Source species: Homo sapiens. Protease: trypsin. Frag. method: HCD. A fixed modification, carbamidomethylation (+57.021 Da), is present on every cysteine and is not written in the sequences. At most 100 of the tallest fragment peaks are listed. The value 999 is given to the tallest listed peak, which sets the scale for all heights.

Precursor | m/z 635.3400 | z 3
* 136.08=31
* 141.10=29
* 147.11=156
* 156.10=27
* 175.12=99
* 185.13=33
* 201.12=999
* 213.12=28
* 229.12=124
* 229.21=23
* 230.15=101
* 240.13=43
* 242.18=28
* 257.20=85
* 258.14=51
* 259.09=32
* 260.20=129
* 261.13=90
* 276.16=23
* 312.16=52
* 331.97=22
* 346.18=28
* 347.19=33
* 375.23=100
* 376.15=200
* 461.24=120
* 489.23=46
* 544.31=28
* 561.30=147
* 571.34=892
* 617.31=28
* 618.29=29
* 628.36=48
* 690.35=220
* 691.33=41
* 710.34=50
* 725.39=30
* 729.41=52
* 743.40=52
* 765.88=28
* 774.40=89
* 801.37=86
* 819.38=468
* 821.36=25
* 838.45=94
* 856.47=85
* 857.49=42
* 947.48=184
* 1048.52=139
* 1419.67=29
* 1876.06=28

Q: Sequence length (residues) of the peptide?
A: Residues: 15.

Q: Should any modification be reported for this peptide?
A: No, none to report.

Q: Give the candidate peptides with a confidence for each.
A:
- DIKKEEITKEEEREK (confident, 99%)

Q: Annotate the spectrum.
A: y1 at 147.11; a2 at 201.12; b2 at 229.12; int. TK at 230.15; int. IK at 242.18; int. KK at 257.20; y2-H2O at 258.14; int. EE at 259.09; y2 at 276.16; y4 at 561.30; y5 at 690.35; y11^2 at 710.34; b6-H2O at 725.39; b6 at 743.40; y12-NH3^2 at 765.88; y12^2 at 774.40; y6-H2O at 801.37; y6 at 819.38; y13^2 at 838.45; b7 at 856.47; y7 at 947.48; y8 at 1048.52; y11 at 1419.67

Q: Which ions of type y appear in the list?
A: y1, y2, y4, y5, y6, y7, y8, y11, y12 and y13.

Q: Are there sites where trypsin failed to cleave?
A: 4 altogether: after K3, K4, K9 and R13.